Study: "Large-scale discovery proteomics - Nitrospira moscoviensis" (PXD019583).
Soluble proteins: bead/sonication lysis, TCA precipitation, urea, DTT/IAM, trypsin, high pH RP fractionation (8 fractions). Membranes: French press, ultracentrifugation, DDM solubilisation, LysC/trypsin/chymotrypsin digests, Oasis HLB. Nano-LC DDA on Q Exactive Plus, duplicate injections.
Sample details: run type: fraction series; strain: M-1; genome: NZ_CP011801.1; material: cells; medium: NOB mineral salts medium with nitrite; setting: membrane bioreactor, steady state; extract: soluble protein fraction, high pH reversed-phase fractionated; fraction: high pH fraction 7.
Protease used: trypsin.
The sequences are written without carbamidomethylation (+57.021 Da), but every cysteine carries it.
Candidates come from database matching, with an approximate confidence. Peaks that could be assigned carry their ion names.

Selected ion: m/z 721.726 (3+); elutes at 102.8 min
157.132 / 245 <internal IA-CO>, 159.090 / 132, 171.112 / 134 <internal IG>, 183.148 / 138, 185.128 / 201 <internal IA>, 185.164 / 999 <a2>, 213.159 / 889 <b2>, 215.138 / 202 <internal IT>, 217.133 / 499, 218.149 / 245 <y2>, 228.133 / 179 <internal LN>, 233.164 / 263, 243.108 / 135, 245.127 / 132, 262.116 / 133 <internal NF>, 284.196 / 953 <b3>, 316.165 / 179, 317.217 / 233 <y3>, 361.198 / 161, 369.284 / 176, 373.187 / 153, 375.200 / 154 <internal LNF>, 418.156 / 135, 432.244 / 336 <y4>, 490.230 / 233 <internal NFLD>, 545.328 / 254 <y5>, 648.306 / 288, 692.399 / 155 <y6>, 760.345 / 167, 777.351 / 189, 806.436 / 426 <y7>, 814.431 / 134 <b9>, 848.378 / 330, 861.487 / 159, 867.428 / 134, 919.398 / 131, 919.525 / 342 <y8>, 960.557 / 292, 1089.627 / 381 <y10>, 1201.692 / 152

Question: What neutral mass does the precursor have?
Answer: In daltons, 2162.156, from (m/z − 1.00728) × 3.

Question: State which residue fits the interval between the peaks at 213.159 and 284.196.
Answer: Taking the difference yields 71.037, in agreement with alanine (A), residue mass 71.037.

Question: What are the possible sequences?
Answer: VIAITGGSDM(ox)IGILNFLDVAK [near certain, 99%]

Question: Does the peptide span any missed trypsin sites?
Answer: Count: 0.

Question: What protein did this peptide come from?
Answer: Signal transduction response regulator, receiver domain (NITMOv2_0172, A0A0K2G7M4), residues 76 to 96.

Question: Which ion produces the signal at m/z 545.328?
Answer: That peak, m/z 545.328, is y5: the last 5 residues (LDVAK), charge 1+.

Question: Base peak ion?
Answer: That peak, m/z 185.164, is a2: the first 2 residues (VI), charge 1+, minus CO.